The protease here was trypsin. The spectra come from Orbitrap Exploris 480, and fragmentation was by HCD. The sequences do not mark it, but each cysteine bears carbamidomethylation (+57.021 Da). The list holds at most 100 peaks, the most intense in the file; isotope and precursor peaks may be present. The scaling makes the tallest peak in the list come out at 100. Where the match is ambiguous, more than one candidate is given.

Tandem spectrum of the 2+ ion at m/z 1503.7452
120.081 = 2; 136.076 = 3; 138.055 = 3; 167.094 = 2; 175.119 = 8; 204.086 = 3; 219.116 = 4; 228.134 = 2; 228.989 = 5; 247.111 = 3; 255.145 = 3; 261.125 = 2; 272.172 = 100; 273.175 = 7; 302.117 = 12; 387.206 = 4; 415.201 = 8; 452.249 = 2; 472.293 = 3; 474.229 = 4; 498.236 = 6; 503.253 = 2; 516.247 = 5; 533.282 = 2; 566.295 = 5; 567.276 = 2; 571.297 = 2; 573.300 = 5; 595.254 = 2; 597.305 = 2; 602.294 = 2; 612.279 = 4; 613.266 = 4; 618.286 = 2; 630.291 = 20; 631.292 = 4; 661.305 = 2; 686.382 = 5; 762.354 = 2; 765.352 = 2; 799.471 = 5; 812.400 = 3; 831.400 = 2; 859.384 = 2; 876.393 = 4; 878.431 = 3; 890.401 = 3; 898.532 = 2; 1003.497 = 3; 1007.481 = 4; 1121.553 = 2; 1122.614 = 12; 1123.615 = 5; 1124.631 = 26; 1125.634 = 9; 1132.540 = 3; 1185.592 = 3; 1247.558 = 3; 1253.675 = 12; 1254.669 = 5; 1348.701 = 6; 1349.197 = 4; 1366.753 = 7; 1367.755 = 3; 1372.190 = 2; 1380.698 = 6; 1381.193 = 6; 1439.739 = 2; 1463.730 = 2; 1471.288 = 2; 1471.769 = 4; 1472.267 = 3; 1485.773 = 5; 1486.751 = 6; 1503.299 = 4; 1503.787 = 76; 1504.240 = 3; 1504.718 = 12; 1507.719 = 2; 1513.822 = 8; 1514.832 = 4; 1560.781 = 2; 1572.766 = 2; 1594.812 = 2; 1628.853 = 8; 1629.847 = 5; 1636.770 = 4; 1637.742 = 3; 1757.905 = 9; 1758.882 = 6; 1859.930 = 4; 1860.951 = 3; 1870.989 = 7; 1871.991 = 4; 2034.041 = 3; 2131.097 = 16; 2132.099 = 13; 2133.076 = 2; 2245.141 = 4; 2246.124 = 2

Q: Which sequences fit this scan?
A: M[Oxidation]VPGM[Oxidation]LTNPYLEDFIEPEVLLVSDPR 0.99

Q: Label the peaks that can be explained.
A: 272.172 is y2, 1124.631 is y10, 630.291 is PGM[Oxidation]LTN internal, 2131.097 is y18, 2132.099 is y18 iso1, 1253.675 is y11, 302.117 is PGM[Oxidation] internal, 1757.905 is y15, 1125.634 is y10 iso1, 415.201 is PGM[Oxidation]L internal, 1513.822 is y13, 175.119 is y1, 1628.853 is y14, 273.175 is y2 iso1, 1870.989 is y16, 1366.753 is y12, 1380.698 is y24^2+, 1348.701 is y24-CH4SO^2+, 1381.193 is y24^2+ iso1, 799.471 is y7, 516.247 is PGM[Oxidation]LT internal, 686.382 is y6, 1254.669 is y11 iso1, 1629.847 is y14 iso1, 573.300 is y5, 219.116 is a2, 1514.832 is y13 iso1, 474.229 is y4, 1349.197 is y24-CH4SO^2+ iso1, 876.393 is b8, 1871.991 is y16 iso1, 631.292 is PGM[Oxidation]LTN internal iso1, 2245.141 is y19, 812.400 is b8-CH4SO, 1367.755 is y12 iso1, 1185.592 is b11-CH4SO, 136.076 is Y immonium, 255.145 is y2-NH3, 247.111 is b2, 2034.041 is y17, 661.305 is b6, 898.532 is y8, 762.354 is b7, 503.253 is PYLE internal, 1372.190 is y24-NH3^2+, 120.081 is F immonium, 261.125 is M[Oxidation]L internal, 597.305 is b6-CH4SO

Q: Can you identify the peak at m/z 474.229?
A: Assignment for m/z 474.229: y4, i.e. the last 4 residues (SDPR), charge 1+.

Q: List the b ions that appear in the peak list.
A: b2, b6, b7 and b8.

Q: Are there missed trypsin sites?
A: No missed cleavages.

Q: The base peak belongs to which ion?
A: It is y2 at m/z 272.172: the last 2 residues (PR), charge 1+.